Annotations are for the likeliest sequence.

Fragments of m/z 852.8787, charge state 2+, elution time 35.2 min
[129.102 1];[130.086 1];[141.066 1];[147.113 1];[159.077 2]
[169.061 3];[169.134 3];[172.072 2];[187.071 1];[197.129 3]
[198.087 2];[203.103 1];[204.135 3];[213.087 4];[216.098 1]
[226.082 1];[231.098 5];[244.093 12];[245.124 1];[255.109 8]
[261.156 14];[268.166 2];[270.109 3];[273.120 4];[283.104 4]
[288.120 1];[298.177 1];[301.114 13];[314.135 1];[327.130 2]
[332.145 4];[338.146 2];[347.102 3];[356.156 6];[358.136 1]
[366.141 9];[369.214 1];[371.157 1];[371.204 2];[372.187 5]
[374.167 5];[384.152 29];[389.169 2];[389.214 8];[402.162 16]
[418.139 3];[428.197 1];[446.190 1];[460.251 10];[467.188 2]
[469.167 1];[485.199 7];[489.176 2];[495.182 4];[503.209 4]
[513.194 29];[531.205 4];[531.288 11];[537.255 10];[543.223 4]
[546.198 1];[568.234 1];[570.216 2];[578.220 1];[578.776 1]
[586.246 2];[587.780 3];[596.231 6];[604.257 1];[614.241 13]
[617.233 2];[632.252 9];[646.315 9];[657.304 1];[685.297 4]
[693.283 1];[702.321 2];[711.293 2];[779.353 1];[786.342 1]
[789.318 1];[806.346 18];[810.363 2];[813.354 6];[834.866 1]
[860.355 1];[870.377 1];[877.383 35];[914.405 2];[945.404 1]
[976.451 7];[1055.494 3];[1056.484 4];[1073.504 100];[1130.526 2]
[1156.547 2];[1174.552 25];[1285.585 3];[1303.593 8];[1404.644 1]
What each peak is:
147.113  y1
204.135  y2
261.156  y3
389.214  y4
460.251  y5
531.288  y6
646.315  y7
806.346  y8
877.383  y9
976.451  y10
1073.504  y11
537.255  y11 2+
1174.552  y12
587.780  y12 2+
1303.593  y13
1404.644  y14
187.071  b2
244.093  b3
301.114  b4
402.162  b5
531.205  b6
632.252  b7
129.102  y1-H2O
130.086  y1-NH3
371.204  y4-H2O
372.187  y4-NH3
789.318  y8-NH3
860.355  y9-NH3
1055.494  y11-H2O
1056.484  y11-NH3
1156.547  y12-H2O
578.776  y12-H2O 2+
1285.585  y13-H2O
779.353  y17-H2O 2+
169.061  b2-H2O
226.082  b3-H2O
283.104  b4-H2O
384.152  b5-H2O
513.194  b6-H2O
614.241  b7-H2O
711.293  b8-H2O
810.363  b9-H2O
159.077  a2
216.098  a3
273.120  a4
374.167  a5
503.209  a6
604.257  a7
169.134  int(PV-CO)
172.072  int(GGG)
197.129  int(PV)
203.103  int(TE-CO)
213.087  int(TE-H2O)
231.098  int(TE)
268.166  int(PVA)
270.109  int(GTE-H2O)
288.120  int(GTE)
298.177  int(TPV)
314.135  int(TET-H2O)
332.145  int(TET)
347.102  int(AC[Carbamidomethyl]D)
369.214  int(TPVA)
389.169  int(GTET)
418.139  int(AC[Carbamidomethyl]DA)
428.197  int(PVAC[Carbamidomethyl])
543.223  int(PVAC[Carbamidomethyl]D)
Best candidate: [Acetyl]-SGGGTETPVAC[Carbamidomethyl]DAAQGGK (99%)
Modified residues: acetylation on the N-terminus and carbamidomethylation on C11
Formula: C67H109N21O29S
Theoretical neutral mass: 1703.7421 Da
Share of listed intensity explained: 84%
Protein match: Biogenesis of lysosome-related organelles complex 1 subunit 5 (Bloc1s5, Q8R015)
Neutral mass: 1703.743 Da

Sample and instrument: The sample comes from Mus musculus. Recorded for this sample: strain: Min6; material: pancreatic beta cell line cells; treatment: anti-Flag pull-down; extract: Flag immunoprecipitation eluate. Proteolysis: trypsin. The spectra come from Orbitrap Fusion Lumos, and fragmentation was by HCD.